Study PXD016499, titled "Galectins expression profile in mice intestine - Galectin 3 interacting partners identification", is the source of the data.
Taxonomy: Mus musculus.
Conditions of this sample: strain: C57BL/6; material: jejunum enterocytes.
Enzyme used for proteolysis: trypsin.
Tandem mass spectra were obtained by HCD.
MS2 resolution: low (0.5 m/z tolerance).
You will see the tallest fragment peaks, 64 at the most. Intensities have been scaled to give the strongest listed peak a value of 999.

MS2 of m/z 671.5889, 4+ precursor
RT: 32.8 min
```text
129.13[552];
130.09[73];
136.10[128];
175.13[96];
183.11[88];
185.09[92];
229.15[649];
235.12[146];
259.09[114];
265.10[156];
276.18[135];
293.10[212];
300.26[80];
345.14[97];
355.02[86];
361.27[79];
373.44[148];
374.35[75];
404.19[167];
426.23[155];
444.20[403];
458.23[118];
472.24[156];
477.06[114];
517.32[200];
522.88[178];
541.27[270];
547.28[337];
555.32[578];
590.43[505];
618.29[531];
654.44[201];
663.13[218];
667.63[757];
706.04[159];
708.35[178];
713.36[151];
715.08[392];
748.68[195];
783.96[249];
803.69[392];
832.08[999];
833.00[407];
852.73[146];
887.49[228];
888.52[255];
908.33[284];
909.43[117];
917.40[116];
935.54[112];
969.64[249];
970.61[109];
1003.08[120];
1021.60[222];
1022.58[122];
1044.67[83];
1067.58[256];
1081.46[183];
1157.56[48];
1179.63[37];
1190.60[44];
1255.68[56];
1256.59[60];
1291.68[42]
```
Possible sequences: {"KFFQEEVIPHHTEWEKAGEVSR": "99%"}
Mods: none; Formula: C122H179N33O36; Monoisotopic mass: 2682.3190 Da; Explained intensity: 42%; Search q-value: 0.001; Order not fixed by the main ion series: F3-V7, E13-E15, G18-E19, V20-S21
Peak annotations: 175.13 [y1], 259.09 [b2-NH3], 276.18 [b2], 361.27 [y3], 472.24 [y4-H2O], 477.06 [y12 3+], 522.88 [y13 3+], 547.28 [y5], 555.32 [y14 3+], 618.29 [y6], 713.36 [b17 3+], 715.08 [y12 2+], 803.69 [y20 3+], 832.08 [y14 2+], 852.73 [y21 3+], 888.52 [y15 2+], 908.33 [b7], 909.43 [b7 iso1], 969.64 [b15 2+], 1021.60 [b8], 1022.58 [b8 iso1], 1190.60 [y10], 1255.68 [b10], 1291.68 [y11]